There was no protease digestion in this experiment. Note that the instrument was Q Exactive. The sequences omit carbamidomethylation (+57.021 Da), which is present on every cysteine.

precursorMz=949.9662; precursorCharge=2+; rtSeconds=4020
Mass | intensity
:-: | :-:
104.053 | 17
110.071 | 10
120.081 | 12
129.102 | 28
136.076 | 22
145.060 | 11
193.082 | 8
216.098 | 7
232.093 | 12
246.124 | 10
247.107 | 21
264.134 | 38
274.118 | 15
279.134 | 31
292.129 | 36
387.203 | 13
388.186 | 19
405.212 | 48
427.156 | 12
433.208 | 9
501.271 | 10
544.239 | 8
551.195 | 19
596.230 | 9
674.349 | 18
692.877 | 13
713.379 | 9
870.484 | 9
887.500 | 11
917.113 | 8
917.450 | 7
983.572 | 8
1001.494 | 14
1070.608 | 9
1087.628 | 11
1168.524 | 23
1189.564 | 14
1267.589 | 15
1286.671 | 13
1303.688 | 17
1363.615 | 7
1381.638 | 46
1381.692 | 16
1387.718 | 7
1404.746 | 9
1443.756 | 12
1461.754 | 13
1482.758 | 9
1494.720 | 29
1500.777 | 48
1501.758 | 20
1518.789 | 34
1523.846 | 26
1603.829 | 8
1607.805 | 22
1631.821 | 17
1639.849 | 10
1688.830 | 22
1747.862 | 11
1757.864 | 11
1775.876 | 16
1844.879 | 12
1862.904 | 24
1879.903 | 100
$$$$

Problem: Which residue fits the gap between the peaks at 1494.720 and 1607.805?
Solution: The peaks are 113.085 apart, matching leucine or isoleucine (L/I) with residue mass 113.084.

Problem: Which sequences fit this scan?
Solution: QYLINVRLSSETGGMGSS
Conf.: 0.99

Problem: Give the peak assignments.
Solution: 104.053 imm. M, 136.076 imm. Y, 145.060 int(GS), 193.082 y2, 216.098 int(TGG), 232.093 y3-H2O, 264.134 a2, 274.118 b2-H2O, 292.129 b2, 387.203 b3-H2O, 388.186 b3-NH3, 405.212 b3, 501.271 b4-NH3, 596.230 y7, 870.484 b7-NH3, 887.500 b7, 983.572 b8-NH3, 1070.608 b9-NH3, 1087.628 b9, 1168.524 y12, 1267.589 y13, 1286.671 b11-NH3, 1303.688 b11, 1363.615 y14-H2O, 1381.638 y14, 1387.718 b12-NH3, 1404.746 b12, 1443.756 b13-H2O, 1461.754 b13, 1494.720 y15, 1500.777 b14-H2O, 1501.758 b14-NH3, 1518.789 b14, 1607.805 y16, 1631.821 b15-H2O, 1688.830 b16-H2O, 1775.876 b17-H2O